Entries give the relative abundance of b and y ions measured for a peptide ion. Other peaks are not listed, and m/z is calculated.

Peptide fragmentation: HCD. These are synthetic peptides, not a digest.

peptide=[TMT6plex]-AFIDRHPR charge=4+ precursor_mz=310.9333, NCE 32
```
1) MZ:175.119; height:19; ann:y1
2) MZ:205.119; height:2; ann:y3^2
3) MZ:272.172; height:100; ann:y2
4) MZ:283.169; height:12; ann:y4^2
5) MZ:301.207; height:98; ann:b1
6) MZ:340.683; height:18; ann:y5^2
7) MZ:397.225; height:14; ann:y6^2
8) MZ:409.231; height:3; ann:y3
9) MZ:448.276; height:25; ann:b2
10) MZ:470.759; height:11; ann:y7^2
```

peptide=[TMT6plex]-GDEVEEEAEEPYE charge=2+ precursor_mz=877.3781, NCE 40
```
1) MZ:148.060; height:11; ann:y1
2) MZ:287.192; height:6; ann:b1
3) MZ:311.124; height:100; ann:y2
4) MZ:402.219; height:58; ann:b2
5) MZ:408.177; height:59; ann:y3
6) MZ:531.261; height:84; ann:b3
7) MZ:630.330; height:65; ann:b4
8) MZ:759.372; height:78; ann:b5
9) MZ:888.415; height:66; ann:b6
10) MZ:1017.457; height:61; ann:b7
11) MZ:1088.495; height:30; ann:b8
12) MZ:1217.537; height:21; ann:b9
13) MZ:1346.580; height:6; ann:b10
```

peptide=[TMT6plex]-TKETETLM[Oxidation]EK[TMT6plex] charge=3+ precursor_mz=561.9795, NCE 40
```
1) MZ:294.681; height:16; ann:b3^2
2) MZ:326.681; height:6; ann:y3^2
3) MZ:331.218; height:5; ann:b1
4) MZ:345.205; height:4; ann:b4^2
5) MZ:376.276; height:83; ann:y1
6) MZ:383.223; height:4; ann:y4^2
7) MZ:459.313; height:31; ann:b2
8) MZ:505.318; height:59; ann:y2
9) MZ:588.355; height:100; ann:b3
10) MZ:652.354; height:26; ann:y3
11) MZ:689.403; height:15; ann:b4
12) MZ:765.438; height:8; ann:y4
13) MZ:818.446; height:18; ann:b5
14) MZ:866.485; height:4; ann:y5
15) MZ:919.493; height:10; ann:b6
```

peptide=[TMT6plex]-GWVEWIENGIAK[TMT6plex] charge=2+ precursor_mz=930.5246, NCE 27
```
1) MZ:287.192; height:17; ann:b1
2) MZ:376.276; height:86; ann:y1
3) MZ:447.313; height:88; ann:y2
4) MZ:473.271; height:56; ann:b2
5) MZ:572.339; height:77; ann:b3
6) MZ:617.418; height:45; ann:y4
7) MZ:701.382; height:100; ann:b4
8) MZ:731.461; height:63; ann:y5
9) MZ:860.504; height:98; ann:y6
10) MZ:887.461; height:64; ann:b5
11) MZ:973.588; height:76; ann:y7
12) MZ:1000.545; height:76; ann:b6
13) MZ:1129.588; height:50; ann:b7
14) MZ:1159.667; height:61; ann:y8
15) MZ:1243.631; height:25; ann:b8
16) MZ:1288.710; height:32; ann:y9
17) MZ:1413.736; height:26; ann:b10
18) MZ:1484.774; height:28; ann:b11
```

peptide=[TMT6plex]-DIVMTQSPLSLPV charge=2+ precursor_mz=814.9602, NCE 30
```
1) MZ:215.139; height:100; ann:y2
2) MZ:328.223; height:5; ann:y3
3) MZ:557.350; height:11; ann:b3
4) MZ:688.390; height:18; ann:b4
5) MZ:789.438; height:10; ann:b5
6) MZ:917.496; height:22; ann:b6
7) MZ:1004.528; height:57; ann:b7
8) MZ:1214.665; height:5; ann:b9
9) MZ:1301.697; height:10; ann:b10
10) MZ:1414.781; height:12; ann:b11
```

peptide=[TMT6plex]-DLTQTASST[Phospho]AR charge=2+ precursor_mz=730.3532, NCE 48
```
1) MZ:175.119; height:74; ann:y1
2) MZ:246.156; height:34; ann:y2
3) MZ:345.197; height:100; ann:b1
4) MZ:458.281; height:35; ann:b2
5) MZ:559.329; height:40; ann:b3
6) MZ:687.387; height:31; ann:b4
7) MZ:788.435; height:17; ann:b5
8) MZ:859.472; height:6; ann:b6
9) MZ:946.504; height:4; ann:b7
```